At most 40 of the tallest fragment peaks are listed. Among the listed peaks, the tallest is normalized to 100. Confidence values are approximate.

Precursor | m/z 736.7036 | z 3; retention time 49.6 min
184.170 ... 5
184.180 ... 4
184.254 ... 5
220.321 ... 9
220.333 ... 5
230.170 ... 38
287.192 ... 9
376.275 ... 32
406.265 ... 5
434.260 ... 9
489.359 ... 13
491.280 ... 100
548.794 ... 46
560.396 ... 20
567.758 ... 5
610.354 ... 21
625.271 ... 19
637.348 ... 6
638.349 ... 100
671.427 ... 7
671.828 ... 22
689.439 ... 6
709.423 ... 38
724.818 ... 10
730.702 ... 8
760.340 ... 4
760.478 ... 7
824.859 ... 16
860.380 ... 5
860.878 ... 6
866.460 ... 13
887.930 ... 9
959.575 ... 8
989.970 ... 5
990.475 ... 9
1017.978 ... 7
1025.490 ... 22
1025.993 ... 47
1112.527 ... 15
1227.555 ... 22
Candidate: [+229.1629]-GFGFVEMDDAGAAEAIK[+229.1629] with a sodium ion in place of a proton (+21.982 Da); the site is not settled (fairly confident)
Protein match: RNA-binding protein (DQK91_13565, A0A6P1ZFQ6)
Residues: 45-61
Taxon: Oceanidesulfovibrio marinus
Peak identities: 230.170 -> cleaved tag, 287.192 -> b1, 376.275 -> y1, 406.265 -> a2, 434.260 -> b2, 489.359 -> y2, 491.280 -> b3, 548.794 -> y9(2+), 560.396 -> y3, 610.354 -> a4, 638.349 -> b4, 671.427 -> y4-H2O, 671.828 -> y11(2+), 689.439 -> y4, 730.702 -> parent-H2O(3+), 760.478 -> y5, 866.460 -> b6, 887.930 -> y15(2+), 959.575 -> y8, 1112.527 -> b8

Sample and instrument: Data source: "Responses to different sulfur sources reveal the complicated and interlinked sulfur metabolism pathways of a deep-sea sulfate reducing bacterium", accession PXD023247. Taxon: Oceanidesulfovibrio marinus. Experimental condition: run type: fraction series; strain: CS1; material: cells. Protein cleavage by trypsin. The measurements used Q Exactive Plus as the mass spectrometer and HCD for fragmentation.